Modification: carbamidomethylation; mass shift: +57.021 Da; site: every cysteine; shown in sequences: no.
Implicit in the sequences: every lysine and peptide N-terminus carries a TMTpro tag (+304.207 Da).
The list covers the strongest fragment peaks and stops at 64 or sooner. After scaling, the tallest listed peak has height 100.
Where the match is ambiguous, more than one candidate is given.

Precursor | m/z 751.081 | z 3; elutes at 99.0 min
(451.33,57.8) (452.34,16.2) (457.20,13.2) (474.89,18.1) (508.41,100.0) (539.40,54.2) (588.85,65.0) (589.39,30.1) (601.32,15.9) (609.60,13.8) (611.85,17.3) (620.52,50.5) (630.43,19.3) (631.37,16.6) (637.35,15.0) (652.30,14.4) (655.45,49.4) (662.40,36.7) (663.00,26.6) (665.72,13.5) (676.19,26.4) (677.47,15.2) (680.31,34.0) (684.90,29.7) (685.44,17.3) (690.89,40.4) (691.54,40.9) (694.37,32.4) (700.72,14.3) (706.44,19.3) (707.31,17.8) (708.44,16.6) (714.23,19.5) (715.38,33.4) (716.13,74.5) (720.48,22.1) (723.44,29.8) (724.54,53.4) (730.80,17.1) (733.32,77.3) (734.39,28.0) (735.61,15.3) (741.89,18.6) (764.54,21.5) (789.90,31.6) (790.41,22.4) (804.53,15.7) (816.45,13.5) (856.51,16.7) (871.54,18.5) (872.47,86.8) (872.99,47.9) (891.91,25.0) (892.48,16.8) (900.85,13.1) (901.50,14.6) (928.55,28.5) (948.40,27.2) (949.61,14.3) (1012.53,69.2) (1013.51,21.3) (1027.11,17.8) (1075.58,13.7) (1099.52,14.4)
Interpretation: M[+15.9949]LGLAAAEVFGFDTGK
Conf.: firm
Modifications: oxidation on M1
Matched intensity: 35%
Cleavages seen: 9 of 15
Protein: Amidohydrolase-related domain-containing protein (KY5_1740c, A0A291Q5E8)
Taxon: Streptomyces formicae
Residues the ladder does not order: M1-A5, D13-T14
Ion assignments:
451.33	y1
508.41	y2
539.40	b8++
588.85	b9++
652.30	y9++
662.40	b10++
690.89	b11++
706.44	y4-H2O
723.44	y11++
724.54	y4
764.54	b12++
871.54	y5
872.47	b14++
900.85	y15++ or b15++
928.55	y6
1075.58	y7

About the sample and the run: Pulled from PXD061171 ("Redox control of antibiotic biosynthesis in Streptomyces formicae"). The origin of the sample is Streptomyces formicae. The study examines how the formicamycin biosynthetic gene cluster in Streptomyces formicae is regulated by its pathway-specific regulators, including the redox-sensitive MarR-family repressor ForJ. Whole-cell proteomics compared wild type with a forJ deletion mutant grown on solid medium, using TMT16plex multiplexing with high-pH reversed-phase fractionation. Proteins were subjected to digestion with trypsin. Data were collected with CID fragmentation on Orbitrap Eclipse. MS2 resolution: low (0.5 m/z tolerance).